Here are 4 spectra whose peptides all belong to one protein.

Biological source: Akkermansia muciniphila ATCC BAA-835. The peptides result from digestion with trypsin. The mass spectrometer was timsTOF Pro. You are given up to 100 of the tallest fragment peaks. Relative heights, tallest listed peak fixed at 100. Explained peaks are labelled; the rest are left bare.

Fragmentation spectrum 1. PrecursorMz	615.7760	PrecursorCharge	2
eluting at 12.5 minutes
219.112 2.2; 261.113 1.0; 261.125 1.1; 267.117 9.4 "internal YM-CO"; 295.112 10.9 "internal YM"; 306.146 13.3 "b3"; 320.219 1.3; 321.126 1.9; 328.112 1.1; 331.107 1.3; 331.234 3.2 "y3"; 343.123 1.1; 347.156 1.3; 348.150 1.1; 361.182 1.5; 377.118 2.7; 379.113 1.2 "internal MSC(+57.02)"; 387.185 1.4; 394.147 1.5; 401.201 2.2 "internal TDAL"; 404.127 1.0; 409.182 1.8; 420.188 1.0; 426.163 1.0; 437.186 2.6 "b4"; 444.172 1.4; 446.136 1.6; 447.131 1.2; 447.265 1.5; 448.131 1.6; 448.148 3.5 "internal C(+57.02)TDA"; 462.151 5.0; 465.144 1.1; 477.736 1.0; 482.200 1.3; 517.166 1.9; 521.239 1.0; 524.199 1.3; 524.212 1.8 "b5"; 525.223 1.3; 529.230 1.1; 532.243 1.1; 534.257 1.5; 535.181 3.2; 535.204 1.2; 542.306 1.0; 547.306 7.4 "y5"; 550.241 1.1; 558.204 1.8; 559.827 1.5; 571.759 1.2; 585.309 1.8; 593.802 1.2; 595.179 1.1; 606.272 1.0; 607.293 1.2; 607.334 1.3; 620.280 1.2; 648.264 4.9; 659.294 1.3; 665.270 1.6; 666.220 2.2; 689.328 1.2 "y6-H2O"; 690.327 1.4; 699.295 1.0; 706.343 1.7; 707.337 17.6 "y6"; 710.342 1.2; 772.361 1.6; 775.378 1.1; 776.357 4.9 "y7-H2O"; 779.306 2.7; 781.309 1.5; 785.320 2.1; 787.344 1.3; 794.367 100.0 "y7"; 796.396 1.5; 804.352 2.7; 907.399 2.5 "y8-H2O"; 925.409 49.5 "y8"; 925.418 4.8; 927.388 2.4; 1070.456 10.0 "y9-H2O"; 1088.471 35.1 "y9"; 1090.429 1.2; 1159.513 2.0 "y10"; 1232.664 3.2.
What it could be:
1) AAYMSC(+57.02)TDALK (near certain)

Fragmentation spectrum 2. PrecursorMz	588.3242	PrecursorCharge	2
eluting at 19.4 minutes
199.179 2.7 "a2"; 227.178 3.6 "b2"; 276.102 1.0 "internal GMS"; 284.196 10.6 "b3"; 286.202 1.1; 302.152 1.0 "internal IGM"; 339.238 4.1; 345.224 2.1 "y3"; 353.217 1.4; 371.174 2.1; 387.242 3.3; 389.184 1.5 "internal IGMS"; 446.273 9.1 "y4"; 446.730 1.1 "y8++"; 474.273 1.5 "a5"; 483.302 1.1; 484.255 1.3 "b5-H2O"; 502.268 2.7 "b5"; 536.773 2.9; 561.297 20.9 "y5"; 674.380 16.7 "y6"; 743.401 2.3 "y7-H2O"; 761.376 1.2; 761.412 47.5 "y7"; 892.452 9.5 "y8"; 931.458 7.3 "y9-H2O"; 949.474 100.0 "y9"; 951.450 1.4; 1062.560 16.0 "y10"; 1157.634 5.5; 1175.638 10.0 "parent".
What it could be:
1) LIGMSIDTLGR (near certain)

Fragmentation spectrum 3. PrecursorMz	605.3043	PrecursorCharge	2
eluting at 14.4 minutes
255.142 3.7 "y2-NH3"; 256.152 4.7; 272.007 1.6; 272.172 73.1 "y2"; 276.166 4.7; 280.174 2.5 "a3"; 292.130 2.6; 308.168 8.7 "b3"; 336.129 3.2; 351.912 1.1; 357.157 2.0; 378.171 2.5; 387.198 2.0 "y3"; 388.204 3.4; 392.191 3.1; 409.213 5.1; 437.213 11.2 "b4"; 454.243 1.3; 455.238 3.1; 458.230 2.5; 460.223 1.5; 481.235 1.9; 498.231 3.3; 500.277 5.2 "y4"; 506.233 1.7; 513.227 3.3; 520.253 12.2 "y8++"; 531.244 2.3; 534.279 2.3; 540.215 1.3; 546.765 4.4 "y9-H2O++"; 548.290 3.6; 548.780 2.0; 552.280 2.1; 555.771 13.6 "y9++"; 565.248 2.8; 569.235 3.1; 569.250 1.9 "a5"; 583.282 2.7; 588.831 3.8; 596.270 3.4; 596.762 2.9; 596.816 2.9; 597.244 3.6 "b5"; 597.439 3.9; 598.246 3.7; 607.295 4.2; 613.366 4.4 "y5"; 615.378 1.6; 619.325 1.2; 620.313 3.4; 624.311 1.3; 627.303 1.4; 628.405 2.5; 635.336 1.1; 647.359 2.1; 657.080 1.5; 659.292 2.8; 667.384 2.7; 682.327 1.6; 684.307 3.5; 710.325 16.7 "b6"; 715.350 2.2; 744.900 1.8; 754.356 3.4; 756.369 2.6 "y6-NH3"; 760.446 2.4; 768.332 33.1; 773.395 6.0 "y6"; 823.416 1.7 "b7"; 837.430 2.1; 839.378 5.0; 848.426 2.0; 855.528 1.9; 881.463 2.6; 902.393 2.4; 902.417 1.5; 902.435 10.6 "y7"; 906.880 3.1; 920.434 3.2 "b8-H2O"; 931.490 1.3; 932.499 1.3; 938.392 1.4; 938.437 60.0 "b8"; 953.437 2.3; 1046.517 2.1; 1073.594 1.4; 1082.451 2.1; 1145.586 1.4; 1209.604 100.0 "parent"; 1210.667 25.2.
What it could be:
1) VAHEC(+57.02)ILDPR (near certain)

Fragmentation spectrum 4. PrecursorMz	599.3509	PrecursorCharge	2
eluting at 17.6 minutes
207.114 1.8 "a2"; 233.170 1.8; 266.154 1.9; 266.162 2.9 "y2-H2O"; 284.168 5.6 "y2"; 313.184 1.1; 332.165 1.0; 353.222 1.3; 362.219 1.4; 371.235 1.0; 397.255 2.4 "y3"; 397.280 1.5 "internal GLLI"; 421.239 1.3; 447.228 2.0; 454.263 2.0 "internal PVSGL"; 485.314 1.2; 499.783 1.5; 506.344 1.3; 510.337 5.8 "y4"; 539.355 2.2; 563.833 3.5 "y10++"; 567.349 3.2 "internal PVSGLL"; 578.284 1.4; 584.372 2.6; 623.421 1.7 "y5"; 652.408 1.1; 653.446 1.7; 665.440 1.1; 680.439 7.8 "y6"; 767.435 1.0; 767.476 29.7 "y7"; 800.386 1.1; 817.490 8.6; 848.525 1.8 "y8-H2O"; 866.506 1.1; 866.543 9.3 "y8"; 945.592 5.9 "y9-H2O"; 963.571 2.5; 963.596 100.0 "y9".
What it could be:
1) AYPVSGLLIHK (near certain)

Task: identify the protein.
Glycine dehydrogenase (decarboxylating) (gcvP, B2UNH4).

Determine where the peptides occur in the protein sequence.
AAYMSCTDALK (278-288), LIGMSIDTLGR (295-305), VAHECILDPR (794-803), AYPVSGLLIHK (905-915).

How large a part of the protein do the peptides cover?
The peptides include 43 of the 948 residues of the protein (5%).